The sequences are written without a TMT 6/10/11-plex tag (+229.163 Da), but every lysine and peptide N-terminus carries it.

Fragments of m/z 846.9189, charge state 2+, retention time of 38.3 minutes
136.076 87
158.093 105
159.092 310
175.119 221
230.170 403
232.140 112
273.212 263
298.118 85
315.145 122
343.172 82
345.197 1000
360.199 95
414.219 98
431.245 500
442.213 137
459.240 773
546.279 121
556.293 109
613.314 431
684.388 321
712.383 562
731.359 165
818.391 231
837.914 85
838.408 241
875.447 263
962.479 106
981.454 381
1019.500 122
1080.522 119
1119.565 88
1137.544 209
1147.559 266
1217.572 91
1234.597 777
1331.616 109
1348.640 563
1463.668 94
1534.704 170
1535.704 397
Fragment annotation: y1 at 175.119, y2 at 232.140, y3 at 360.199, y4 at 546.279, y6 at 731.359, y7 at 818.391, y8 at 981.454, y9 at 1080.522, y10 at 1137.544, y11 at 1234.597, y12 at 1348.640, b1 at 345.197, b2 at 459.240, b3 at 556.293, b4 at 613.314, b5 at 712.383, b6 at 875.447, b7 at 962.479, b8 at 1019.500, b9 at 1147.559, y1-NH3 at 158.093, y3-NH3 at 343.172, y11-NH3 at 1217.572, y12-NH3 at 1331.616, b2-NH3 at 442.213, a2 at 431.245, a5 at 684.388, a9 at 1119.565, parent-H2O(2+) at 837.914, parent-NH3(2+) at 838.408, internal-QW at 315.145, immonium Y at 136.076, immonium W at 159.092, tag ion at 230.170
Interpretation: DNPGVYSGQWQGR
Confidence: 0.99
Modified residues: only the fixed ones
Molecular formula: C71[13C]4H110N21[15N]O23
Calculated mass: 1691.8219 Da
Error: +0.8 ppm
Intensity explained: 89%
Organism: Drosophila melanogaster
Neutral mass: 1691.823 Da
Residues the ladder does not order: none

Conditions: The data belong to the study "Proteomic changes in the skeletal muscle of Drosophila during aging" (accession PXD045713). Derived from Drosophila melanogaster. Recorded for this sample: run type: fraction series; strain: w1118; material: thorax (skeletal muscle), male; mixed conditions: age 1 week and 8 weeks; fraction: 9. Proteins were cut into peptides with trypsin. Instrument: Orbitrap Fusion (fragmentation by HCD).